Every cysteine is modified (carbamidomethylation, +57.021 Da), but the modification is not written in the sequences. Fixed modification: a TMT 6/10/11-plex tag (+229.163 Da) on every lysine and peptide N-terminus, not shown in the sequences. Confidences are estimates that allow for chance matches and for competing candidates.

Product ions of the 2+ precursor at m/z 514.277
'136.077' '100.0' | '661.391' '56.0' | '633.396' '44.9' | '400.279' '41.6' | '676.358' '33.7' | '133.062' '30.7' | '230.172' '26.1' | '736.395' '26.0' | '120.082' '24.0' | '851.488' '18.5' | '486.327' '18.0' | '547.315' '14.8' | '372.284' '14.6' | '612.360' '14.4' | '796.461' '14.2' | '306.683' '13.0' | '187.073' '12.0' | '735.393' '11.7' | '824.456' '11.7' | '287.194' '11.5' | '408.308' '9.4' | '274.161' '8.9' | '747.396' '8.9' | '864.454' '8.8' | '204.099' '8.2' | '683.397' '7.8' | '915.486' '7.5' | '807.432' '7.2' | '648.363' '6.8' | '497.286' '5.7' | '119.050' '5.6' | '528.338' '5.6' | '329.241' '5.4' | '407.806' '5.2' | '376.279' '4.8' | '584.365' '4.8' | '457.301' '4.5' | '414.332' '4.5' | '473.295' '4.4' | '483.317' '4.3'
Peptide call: GLNFYAN (highly likely)
Matched intensity: 63%; Bond coverage: 5 of 6; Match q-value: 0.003; Organism: Desulfitobacterium hafniense; Specificity: one end was not made by the enzyme; Residues whose order the peaks leave open: N3-F4
Peaks accounted for:
'136.077' '100.0' imm. Y | '661.391' '56.0' b4 | '633.396' '44.9' a4 | '400.279' '41.6' b2 | '676.358' '33.7' none | '133.062' '30.7' y1 | '230.172' '26.1' whole tag | '736.395' '26.0' none | '120.082' '24.0' imm. F | '851.488' '18.5' none | '486.327' '18.0' a3 | '547.315' '14.8' none | '372.284' '14.6' a2 | '612.360' '14.4' none | '796.461' '14.2' a5 | '306.683' '13.0' none | '187.073' '12.0' y2-NH3 | '735.393' '11.7' none | '824.456' '11.7' b5 | '287.194' '11.5' b1 | '408.308' '9.4' none | '274.161' '8.9' none | '747.396' '8.9' none | '864.454' '8.8' none | '204.099' '8.2' y2 | '683.397' '7.8' none | '915.486' '7.5' none | '807.432' '7.2' b5-NH3 | '648.363' '6.8' none | '497.286' '5.7' none | '119.050' '5.6' none | '528.338' '5.6' none | '329.241' '5.4' none | '407.806' '5.2' none | '376.279' '4.8' none | '584.365' '4.8' none | '457.301' '4.5' none | '414.332' '4.5' none | '473.295' '4.4' none | '483.317' '4.3' none

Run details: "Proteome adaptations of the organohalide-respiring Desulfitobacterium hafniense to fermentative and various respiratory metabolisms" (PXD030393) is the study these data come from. Sampled organism(s): Desulfitobacterium hafniense DCB-2. Recorded for this sample: strain: DCB-2; material: cells; extract: OFF-Gel peptide fraction; fraction: 07. Digested with trypsin. Fragmentation was carried out by HCD, with Orbitrap Fusion Lumos as the instrument.